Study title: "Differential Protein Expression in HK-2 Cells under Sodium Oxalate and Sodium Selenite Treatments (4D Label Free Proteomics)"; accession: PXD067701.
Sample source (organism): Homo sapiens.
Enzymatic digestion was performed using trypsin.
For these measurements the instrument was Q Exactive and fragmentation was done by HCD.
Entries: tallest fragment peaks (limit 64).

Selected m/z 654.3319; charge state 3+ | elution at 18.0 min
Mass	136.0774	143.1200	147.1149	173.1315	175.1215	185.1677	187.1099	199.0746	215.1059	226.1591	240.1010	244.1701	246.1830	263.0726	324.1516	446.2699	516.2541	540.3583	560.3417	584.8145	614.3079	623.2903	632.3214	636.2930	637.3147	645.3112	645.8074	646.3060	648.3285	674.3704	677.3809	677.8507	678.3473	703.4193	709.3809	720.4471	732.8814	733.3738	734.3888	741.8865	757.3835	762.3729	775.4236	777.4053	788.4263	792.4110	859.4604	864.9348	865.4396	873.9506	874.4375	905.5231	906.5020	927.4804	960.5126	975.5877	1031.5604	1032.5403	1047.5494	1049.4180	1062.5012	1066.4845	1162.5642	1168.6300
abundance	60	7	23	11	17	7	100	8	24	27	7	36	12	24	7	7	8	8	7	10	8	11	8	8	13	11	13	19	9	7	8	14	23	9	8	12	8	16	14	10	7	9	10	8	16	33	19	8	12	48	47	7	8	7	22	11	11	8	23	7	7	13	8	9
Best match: DVYTQWHQQSQSTKPK
Conf.: 99%
Chemical formula: C86H129N25O28
Monoisotopic mass: 1959.9439 Da
Precursor mass error: +15.3 ppm
Matched intensity: 47%
Cleavages seen: 9 of 15
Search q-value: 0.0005
From protein: Palladin (PALLD, Q8WX93)
Protein positions: 1324-1339
Measured neutral mass: 1959.974 Da
Peptide ends: one end was not made by the enzyme
Order not fixed by the main ion series: D1-V2, Q8-Q11, S12-K14
Annotated peaks: 147.1149 (y1) | 244.1701 (y2) | 560.3417 (y5) | 1031.5604 (y9) | 1168.6300 (y10) | 584.8145 (y10 2+) | 677.8507 (y11 2+) | 741.8865 (y12 2+) | 792.4110 (y13 2+) | 873.9506 (y14 2+) | 215.1059 (b2) | 226.1591 (y2-H2O) | 732.8814 (y12-H2O 2+) | 733.3738 (y12-NH3 2+) | 864.9348 (y14-H2O 2+) | 865.4396 (y14-NH3 2+) | 187.1099 (a2) | 648.3285 (parent-H2O 3+) | 136.0774 (immonium Y)